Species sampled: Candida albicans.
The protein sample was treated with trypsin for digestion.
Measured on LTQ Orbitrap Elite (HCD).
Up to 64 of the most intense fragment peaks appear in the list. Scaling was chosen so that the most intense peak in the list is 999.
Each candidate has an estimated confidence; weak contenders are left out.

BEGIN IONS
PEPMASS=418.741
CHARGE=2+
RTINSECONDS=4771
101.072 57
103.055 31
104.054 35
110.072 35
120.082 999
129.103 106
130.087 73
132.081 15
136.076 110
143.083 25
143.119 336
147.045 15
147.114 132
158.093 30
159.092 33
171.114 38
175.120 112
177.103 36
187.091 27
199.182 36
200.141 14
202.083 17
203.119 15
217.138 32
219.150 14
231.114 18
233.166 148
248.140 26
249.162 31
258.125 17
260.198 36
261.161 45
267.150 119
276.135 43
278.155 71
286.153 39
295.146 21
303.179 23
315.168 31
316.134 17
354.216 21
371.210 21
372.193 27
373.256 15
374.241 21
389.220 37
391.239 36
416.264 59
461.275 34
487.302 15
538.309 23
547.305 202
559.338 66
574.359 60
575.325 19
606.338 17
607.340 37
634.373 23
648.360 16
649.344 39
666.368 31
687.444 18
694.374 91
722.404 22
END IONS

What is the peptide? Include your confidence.
- GIQFLMK: near certain

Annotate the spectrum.
y1: 147.114
y2: 278.155
y3: 391.239
y4: 538.309
y5: 666.368
b2: 171.114
y1-H2O: 129.103
y1-NH3: 130.087
y5-NH3: 649.344
a2: 143.119
int FL-CO: 233.166
int QF-CO: 248.140
int FL: 261.161
int QF: 276.135
int IQF: 389.220
imm. Q: 101.072
imm. M: 104.054
imm. F: 120.082

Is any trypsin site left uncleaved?
Missed cleavages: none.